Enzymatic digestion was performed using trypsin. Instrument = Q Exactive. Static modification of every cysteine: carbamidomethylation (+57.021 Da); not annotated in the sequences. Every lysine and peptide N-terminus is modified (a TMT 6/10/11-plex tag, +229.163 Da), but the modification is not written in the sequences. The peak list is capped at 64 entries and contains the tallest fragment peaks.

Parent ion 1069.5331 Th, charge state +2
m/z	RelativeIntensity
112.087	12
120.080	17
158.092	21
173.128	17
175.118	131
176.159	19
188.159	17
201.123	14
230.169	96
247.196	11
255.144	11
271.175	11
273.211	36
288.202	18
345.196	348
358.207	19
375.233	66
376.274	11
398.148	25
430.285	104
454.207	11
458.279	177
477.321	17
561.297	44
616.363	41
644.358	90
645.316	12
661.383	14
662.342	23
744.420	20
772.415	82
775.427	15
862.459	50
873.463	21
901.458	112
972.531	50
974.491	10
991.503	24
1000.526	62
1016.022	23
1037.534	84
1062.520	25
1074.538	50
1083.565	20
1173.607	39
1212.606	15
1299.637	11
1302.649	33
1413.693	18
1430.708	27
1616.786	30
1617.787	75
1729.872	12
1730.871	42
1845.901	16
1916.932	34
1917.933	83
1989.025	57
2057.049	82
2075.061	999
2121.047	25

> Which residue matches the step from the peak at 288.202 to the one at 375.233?
Subtraction gives 87.031, which matches the residue mass of serine (S) (87.032).

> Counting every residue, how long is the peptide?
It has 16 residues.

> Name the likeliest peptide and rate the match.
DIWQEVM[Oxidation]ESLTGESLR
Match confidence: secure, 99%

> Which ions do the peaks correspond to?
345.196: b1 | 458.279: b2 | 175.118: y1 | 901.458: b5 | 430.285: a2 | 230.169: whole tag | 644.358: b3 | 1037.534: precursor-CH4SO 2+ | 772.415: b4 | 375.233: y3 | 1000.526: b6 | 972.531: a6 | 1074.538: y10-CH4SO | 862.459: y8 | 561.297: y5 | 616.363: a3 | 1173.607: y11-CH4SO | 1302.649: y12-CH4SO | 1616.786: b12-H2O | 1430.708: y13-CH4SO | 991.503: y9 | 662.342: y6 | 873.463: a5 | 158.092: y1-NH3 | 744.420: a4 | 1083.565: b7-CH4SO | 358.207: y3-NH3 | 288.202: y2 | 173.128: internal SL-CO | 775.427: y7 | 1212.606: b8-CH4SO | 201.123: internal SL | 645.316: y6-NH3 | 1729.872: y15-CH4SO | 112.087: immonium R-NH3 | 1299.637: b9-CH4SO | 271.175: y2-NH3